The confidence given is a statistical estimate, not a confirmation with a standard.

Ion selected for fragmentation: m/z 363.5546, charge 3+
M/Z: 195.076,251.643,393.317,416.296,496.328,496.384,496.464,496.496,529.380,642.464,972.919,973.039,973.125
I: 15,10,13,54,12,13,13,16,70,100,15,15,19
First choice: EM[Oxidation]AVLLLKR 0.90
PTMs: oxidation on M2
Elemental formula: C48H89N13O13S
Explained intensity: 61%
Backbone bonds with an ion: 3 of 8
Peak annotations: 416.296 [y3], 529.380 [y4], 642.464 [y5]

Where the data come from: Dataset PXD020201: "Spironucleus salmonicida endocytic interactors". Source organism: Spironucleus salmonicida. Digestion protease: trypsin. Acquisition instrument: Orbitrap Fusion Lumos.